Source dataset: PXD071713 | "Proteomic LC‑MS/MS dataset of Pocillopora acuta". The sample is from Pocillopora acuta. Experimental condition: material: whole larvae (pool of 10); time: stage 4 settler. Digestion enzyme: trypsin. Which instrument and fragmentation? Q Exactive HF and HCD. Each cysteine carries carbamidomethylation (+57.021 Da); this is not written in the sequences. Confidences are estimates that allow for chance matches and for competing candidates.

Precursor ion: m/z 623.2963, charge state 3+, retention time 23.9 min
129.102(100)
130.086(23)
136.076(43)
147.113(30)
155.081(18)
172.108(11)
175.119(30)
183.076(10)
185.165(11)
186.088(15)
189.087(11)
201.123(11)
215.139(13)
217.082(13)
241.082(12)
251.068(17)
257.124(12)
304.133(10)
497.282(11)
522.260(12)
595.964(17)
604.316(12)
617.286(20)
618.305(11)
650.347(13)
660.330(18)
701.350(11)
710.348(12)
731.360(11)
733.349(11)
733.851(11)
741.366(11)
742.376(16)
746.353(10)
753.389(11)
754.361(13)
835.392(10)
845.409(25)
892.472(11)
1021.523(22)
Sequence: QAGQEM[Oxidation]SVEEIKDM[Oxidation]IK (90%)
Mods: oxidation on M6 and oxidation on M14
Elemental formula: C76H130N20O30S2
Monoisotopic mass: 1866.8703 Da
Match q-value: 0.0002
Precursor neutral mass: 1866.867 Da
Ion assignments: 129.102: y1-18, 130.086: y1-17, 147.113: y1, 172.108: a2, 183.076: b2-17, 257.124: b3, 522.260: y4, 604.316: y10^2, 650.347: y5, 733.349: y12-18^2, 733.851: y12-18^2 isotope, 892.472: y7, 1021.523: y8